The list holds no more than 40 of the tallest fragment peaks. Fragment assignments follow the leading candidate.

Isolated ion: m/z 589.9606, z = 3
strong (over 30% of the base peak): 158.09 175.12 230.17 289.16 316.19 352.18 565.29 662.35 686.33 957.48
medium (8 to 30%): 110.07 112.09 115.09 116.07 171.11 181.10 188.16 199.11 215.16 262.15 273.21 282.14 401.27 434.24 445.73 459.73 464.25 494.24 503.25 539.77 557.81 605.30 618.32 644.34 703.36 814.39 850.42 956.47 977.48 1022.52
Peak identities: {"175.12": "y1", "464.25": "y4", "565.29": "y5", "662.35": "y6", "850.42": "y8", "703.36": "b4", "352.18": "b4 2+", "459.73": "b7 2+", "503.25": "b8 2+", "158.09": "y1-NH3", "644.34": "y6-H2O", "686.33": "b4-NH3", "814.39": "b6-NH3", "494.24": "b8-H2O 2+", "171.11": "int TP-CO", "181.10": "int TP-H2O", "199.11": "int TP", "112.09": "imm. R-NH3", "230.17": "intact tag"}
Peptide: (+229.16)-RDSDAGSSTPTTSTR
Reliability: 99%
Also possible: -
Modified residues: a TMT 6/10/11-plex tag on the N-terminus
Calculated monoisotopic mass: 1766.8598 Da
Precursor mass error: +0.1 ppm
Share of listed intensity explained: 59%
Backbone bonds with an ion: 7 of 14
Protein: SWI/SNF-related matrix-associated actin-dependent regulator of chromatin subfamily A member 4 (SMARCA4, P51532)
Organism: Homo sapiens
Order not fixed by the main ion series: R1-D4, A5-S7, T12-T14

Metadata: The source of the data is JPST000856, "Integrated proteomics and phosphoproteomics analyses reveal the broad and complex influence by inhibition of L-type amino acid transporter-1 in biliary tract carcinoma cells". The sample was sourced from Homo sapiens. Sample conditions: strain: KKU-213; material: biliary tract cancer cells; extract: whole proteome. Proteolysis was carried out with trypsin. What were the spectra measured on? Q Exactive.